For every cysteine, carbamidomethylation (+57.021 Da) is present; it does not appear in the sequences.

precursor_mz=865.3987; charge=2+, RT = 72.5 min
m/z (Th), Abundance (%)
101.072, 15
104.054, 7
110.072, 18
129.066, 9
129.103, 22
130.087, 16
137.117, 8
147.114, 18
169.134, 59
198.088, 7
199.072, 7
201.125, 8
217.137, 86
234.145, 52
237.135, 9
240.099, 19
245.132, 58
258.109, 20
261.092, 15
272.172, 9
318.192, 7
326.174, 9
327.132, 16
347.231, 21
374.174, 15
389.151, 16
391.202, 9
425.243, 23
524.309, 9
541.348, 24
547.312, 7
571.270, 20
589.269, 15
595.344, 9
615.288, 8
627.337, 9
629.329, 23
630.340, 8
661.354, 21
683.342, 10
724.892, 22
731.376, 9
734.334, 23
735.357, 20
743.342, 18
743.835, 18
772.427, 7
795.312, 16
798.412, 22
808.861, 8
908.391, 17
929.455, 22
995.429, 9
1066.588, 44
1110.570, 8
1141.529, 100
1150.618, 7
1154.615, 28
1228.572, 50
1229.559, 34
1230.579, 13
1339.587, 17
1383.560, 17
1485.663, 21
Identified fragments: 147.114 is y1 +K, 234.145 is y2 +S, 347.231 is y3 +I, 547.312 is y5 +AE, 661.354 is y6 +N, 798.412 is y7 +H, 929.455 is y8 +M, 1141.529 is y10 +PD, 571.270 is y10^2, 1228.572 is y11 +S, 1485.663 is y13 +EQ, 743.342 is y13^2, 808.861 is y14^2 +M, 245.132 is b2 +IM, 374.174 is b3 +E, 589.269 is b5 +QS, 1383.560 is b12, 129.103 is y1-H2O, 130.087 is y1-NH3, 391.202 is y7-NH3^2, 1339.587 is y12-NH3, 734.334 is y13-H2O^2, 217.137 is a2, 201.125 is int(IS), 240.099 is int(EQ-H2O), 258.109 is int(EQ), 261.092 is int(ME), 389.151 is int(MEQ), 101.072 is imm(Q), 104.054 is imm(M), 110.072 is imm(H)
Peptide call: IMEQSPDMHNAEISK (99%)
Formula: C71H116N20O26S2; Monoisotopic mass: 1728.7811 Da; Mass error: +1.0 ppm; Matched intensity: 60%; Cleavages seen: 12 of 14; Measured neutral mass: 1728.783 Da; Residues the ladder does not order: P6-D7, A11-E12

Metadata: The specimen is from Homo sapiens. Experimental condition: material: cultured cells; method: SILAC triplex (light, medium, heavy), Q Exactive HCD DDA; mixed cell types: embryonic stem cells, embryonic stem cell-derived MSC, bone marrow-derived MSC; extract: nuclear protein fraction; fraction: 2. The peptides result from digestion with trypsin. MS2 fragmentation method: HCD.